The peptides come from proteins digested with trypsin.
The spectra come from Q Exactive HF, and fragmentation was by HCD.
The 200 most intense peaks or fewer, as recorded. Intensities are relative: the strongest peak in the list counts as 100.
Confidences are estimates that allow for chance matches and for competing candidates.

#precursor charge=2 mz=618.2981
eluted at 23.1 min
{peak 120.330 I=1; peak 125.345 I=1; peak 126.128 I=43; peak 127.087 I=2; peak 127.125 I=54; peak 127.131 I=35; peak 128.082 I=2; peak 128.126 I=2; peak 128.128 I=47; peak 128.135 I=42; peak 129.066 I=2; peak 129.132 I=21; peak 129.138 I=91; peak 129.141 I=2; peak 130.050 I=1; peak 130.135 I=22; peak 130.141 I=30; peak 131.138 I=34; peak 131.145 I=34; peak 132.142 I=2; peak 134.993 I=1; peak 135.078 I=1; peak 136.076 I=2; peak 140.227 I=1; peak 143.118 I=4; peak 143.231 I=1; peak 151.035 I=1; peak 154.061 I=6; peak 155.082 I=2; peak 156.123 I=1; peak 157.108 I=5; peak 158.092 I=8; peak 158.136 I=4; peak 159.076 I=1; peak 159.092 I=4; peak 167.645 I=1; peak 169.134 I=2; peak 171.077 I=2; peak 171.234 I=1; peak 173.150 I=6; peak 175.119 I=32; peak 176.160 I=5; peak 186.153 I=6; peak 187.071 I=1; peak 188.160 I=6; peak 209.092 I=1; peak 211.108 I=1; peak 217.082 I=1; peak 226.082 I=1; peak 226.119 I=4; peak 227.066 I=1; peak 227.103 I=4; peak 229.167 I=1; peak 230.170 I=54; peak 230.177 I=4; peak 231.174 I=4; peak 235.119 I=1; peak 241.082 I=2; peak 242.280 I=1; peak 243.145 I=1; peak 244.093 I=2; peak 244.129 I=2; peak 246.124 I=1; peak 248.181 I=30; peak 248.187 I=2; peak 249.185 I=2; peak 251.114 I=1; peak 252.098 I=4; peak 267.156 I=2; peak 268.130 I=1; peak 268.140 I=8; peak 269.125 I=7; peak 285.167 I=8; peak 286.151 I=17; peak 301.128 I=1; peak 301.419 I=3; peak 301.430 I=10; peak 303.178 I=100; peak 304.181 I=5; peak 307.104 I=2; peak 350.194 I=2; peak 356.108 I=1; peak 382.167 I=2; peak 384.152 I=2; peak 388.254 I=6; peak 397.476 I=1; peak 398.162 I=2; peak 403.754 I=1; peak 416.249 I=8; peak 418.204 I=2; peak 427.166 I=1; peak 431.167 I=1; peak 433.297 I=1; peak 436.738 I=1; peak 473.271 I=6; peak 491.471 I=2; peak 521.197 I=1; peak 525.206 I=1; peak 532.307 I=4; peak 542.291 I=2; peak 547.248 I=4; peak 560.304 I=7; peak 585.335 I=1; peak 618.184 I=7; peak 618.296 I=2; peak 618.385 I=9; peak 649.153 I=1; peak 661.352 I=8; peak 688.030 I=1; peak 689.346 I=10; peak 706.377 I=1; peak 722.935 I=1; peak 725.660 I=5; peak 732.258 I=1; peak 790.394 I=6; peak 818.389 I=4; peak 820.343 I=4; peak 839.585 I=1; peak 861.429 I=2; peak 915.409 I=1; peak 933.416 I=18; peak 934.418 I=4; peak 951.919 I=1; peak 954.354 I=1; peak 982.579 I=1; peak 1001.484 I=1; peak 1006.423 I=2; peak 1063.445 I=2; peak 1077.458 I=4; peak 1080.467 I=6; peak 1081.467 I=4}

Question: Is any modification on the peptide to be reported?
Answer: Yes. Reportable: a TMT 6/10/11-plex tag on the N-terminus.

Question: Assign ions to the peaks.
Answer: y1 +R at 175.119 | y2 +Q at 303.178 | y3 +D at 418.204 | y4 +E at 547.248 | y6^2+ +SE at 382.167 | y7 +G at 820.343 | b1 +(+229.16)-W at 416.249 | b2 +G at 473.271 | b3 +S at 560.304 | b4 +E at 689.346 | b5 +E at 818.389 | b6 +D at 933.416 | y1-H2O at 157.108 | y1-NH3 at 158.092 | y2-H2O at 285.167 | y2-NH3 at 286.151 | b3-H2O at 542.291 | b6-H2O at 915.409 | a1 at 388.254 | a3 at 532.307 | a4 at 661.352 | a5 at 790.394 | parent^2+ at 618.296 | internal SE at 217.082 | internal DQ at 244.093 | imm(W) at 159.092 | tag ion at 230.170 | tag reporter at 126.128 | tag reporter at 127.125 | tag reporter at 127.131 | tag reporter at 128.126 | tag reporter at 128.128 | tag reporter at 128.135 | tag reporter at 129.132 | tag reporter at 129.138 | tag reporter at 129.141 | tag reporter at 130.135 | tag reporter at 130.141 | tag reporter at 131.138 | tag reporter at 131.145 | tag reporter isotope at 132.142 | tag ion isotope at 231.174 | y2 isotope at 304.181 | b6 isotope at 934.418

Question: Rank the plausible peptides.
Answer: (+229.16)-WGSEEDQR, near certain, 99%

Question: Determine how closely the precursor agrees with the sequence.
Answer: +2.9 ppm, based on a calculated m/z of 618.2963.